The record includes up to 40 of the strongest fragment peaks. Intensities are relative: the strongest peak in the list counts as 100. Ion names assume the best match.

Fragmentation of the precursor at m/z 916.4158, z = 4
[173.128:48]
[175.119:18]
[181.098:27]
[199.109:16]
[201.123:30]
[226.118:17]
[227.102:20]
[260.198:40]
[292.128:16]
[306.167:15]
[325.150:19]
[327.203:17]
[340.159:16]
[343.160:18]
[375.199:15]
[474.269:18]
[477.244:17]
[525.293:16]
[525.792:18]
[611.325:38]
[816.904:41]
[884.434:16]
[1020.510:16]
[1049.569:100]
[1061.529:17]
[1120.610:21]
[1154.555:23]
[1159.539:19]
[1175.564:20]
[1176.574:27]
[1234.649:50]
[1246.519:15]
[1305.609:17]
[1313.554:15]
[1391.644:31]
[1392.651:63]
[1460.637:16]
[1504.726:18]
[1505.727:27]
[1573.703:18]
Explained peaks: 175.119 [y1] | 375.199 [y3] | 474.269 [y4] | 611.325 [y5] | 306.167 [y5++] | 1049.569 [y9] | 525.293 [y9++] | 1120.610 [y10] | 1234.649 [y11] | 292.128 [b2] | 340.159 [int. PNQ] | 477.244 [int. PLEH] | 525.792 [y9++ M+1]
What it could be:
  YQDEDT[+79.9663]PPLEHS[+79.9663]PAHLPNQVNAPELVHVAER	90%
Modified residues: phosphorylation on T6 and phosphorylation on S12
Mass error: +2.8 ppm
Protein's organism: Mus musculus
Measured neutral mass: 3661.634 Da
Order not fixed by the main ion series: Y1-Q2, D3-V20, P23-V26, A29-E30

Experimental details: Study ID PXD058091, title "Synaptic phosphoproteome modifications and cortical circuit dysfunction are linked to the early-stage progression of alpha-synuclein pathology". Species of origin: Mus musculus. Digestion was done with trypsin. For these measurements the instrument was Orbitrap Fusion Lumos and fragmentation was done by HCD.